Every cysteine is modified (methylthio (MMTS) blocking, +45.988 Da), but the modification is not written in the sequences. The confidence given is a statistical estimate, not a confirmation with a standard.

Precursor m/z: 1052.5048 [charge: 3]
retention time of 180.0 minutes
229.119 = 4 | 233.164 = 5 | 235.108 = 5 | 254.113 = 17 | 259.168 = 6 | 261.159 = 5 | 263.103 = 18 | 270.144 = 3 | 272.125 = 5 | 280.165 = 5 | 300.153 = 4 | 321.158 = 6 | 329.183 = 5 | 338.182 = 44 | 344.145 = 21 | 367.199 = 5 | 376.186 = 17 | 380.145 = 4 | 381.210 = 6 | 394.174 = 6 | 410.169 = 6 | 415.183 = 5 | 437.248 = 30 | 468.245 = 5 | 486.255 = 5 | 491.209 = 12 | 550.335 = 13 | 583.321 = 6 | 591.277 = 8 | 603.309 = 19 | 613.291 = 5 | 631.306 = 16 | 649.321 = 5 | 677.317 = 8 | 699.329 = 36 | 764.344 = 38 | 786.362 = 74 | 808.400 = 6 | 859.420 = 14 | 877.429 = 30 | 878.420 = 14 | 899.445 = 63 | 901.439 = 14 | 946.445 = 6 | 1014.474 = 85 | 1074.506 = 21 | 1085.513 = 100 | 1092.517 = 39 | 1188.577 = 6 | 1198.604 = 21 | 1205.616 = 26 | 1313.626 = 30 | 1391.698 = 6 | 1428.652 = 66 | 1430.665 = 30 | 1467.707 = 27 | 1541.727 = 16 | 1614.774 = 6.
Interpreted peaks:
338.18,y2 +YR
437.25,y3 +V
550.34,y4 +L
699.33,y5 +C
786.36,y6 +S
899.45,y7 +L
1014.47,y8 +D
1085.51,y9 +A
1198.60,y10 +L
1313.63,y11 +D
1428.65,y12 +D
1541.73,y13 +I
272.13,b3 +SPS
486.26,b5 +IT
649.32,b6 +Y
764.34,b7 +D
877.43,b8 +I
1092.52,b10 +SQ
1205.62,b11 +L
1467.71,b13 +FD
1614.77,b14 +F
321.16,y2-NH3
254.11,b3-H2O
367.20,b4-H2O
468.25,b5-H2O
631.31,b6-H2O
859.42,b8-H2O
946.45,b9-H2O
1074.51,b10-H2O
1188.58,b11-NH3
229.12,internal DI
233.16,internal LF-CO
235.11,internal FD-CO
261.16,internal LF
263.10,internal FD
300.15,internal DLA
329.18,internal ISQ
344.15,internal IDD
376.19,internal LFD
380.15,internal TYD
410.17,internal FDF
415.18,internal DDLA
677.32,internal PSITYD
Leading candidate: SPSITYDISQLFDFIDDLADLSCLVYR
Estimated confidence: very strong, 99%
Modified residues: only the fixed ones
Chemical formula: C142H215N31O46S2
Calculated mass: 3154.4879 Da
Precursor mass error: +1.5 ppm
Share of listed intensity explained: 87%
Backbone bonds with an ion: 20 of 26
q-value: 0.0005
From protein: Enhancer of rudimentary homolog (ERH, P84090)
Protein's organism: Homo sapiens
Neutral mass: 3154.493 Da
Termini: one end was not made by the enzyme

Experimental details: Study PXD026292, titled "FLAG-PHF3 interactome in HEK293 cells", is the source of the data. The biological source of the sample is Homo sapiens. Anti-FLAG M2 immunoprecipitation from transfected HEK293T lysates, glycine elution, reduction/alkylation, trypsin digest, C18 StageTip desalting; nanoLC (PepMap C18, 120 min gradient) on Q Exactive, data-dependent top-12 MS/MS. Experimental condition: strain: HEK293T; material: cells (anti-FLAG immunoprecipitate); treatment: empty vector control; time: 48 h after transfection; extract: glycine eluate, trypsin digest. The protease used was trypsin. The spectra come from Q Exactive, and fragmentation was by HCD.